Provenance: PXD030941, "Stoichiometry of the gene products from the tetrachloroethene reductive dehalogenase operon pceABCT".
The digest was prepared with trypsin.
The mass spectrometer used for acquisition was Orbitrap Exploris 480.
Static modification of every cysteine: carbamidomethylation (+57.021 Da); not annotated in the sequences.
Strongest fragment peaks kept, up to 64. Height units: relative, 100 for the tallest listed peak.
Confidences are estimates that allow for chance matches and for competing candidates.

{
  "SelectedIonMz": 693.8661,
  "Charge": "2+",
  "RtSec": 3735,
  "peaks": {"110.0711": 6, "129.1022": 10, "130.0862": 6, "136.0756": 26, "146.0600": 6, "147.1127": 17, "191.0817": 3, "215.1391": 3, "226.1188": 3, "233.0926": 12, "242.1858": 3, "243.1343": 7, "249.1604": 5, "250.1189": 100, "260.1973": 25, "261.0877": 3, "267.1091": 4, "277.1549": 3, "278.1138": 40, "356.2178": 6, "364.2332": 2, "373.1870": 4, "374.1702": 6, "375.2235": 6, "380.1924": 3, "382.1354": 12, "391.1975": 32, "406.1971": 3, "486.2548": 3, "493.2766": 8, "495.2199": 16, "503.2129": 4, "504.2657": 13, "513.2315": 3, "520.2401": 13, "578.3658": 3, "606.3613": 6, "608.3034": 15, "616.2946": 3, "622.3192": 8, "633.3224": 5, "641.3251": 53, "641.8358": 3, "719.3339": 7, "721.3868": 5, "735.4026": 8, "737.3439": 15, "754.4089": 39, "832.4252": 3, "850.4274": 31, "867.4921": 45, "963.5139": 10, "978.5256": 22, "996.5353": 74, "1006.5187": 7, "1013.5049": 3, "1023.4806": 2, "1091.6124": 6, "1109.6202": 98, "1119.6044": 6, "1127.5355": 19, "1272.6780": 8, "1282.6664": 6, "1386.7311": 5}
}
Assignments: 250.1189 a2, 1109.6202 y9, 996.5353 y8, 641.3251 y5, 867.4921 y7, 278.1138 b2, 754.4089 y6, 391.1975 b3, 136.0756 immonium Y, 260.1973 y2, 978.5256 y8-H2O, 1127.5355 b9, 147.1127 y1, 495.2199 int. LHED, 504.2657 y4, 520.2401 b4, 382.1354 int. HED, 129.1022 y1-H2O, 1272.6780 y10, 493.2766 int. ELLH, 243.1343 int. LE, 375.2235 y3, 356.2178 int. LEL, 110.0711 immonium H, 130.0862 y1-NH3, 1091.6124 y9-H2O, 374.1702 b3-NH3, 249.1604 int. YL-CO, 1386.7311 precursor, 633.3224 b5, 373.1870 b3-H2O, 503.2129 b4-NH3, 267.1091 int. HE, 261.0877 b2-NH3, 277.1549 int. YL, 215.1391 int. LE-CO, 406.1971 int. YLE, 486.2548 y4-H2O, 242.1858 y2-H2O, 380.1924 int. LHE, 616.2946 b5-NH3, 364.2332 int. LLH
Potential peptides:
  NYLELLHEDLK - 99%
PTMs: none | Elemental formula: C63H99N15O20 | Monoisotopic mass: 1385.7191 Da | Mass error: -1.0 ppm | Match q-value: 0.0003 | Observed mass: 1385.718 Da | Order taken from the database: none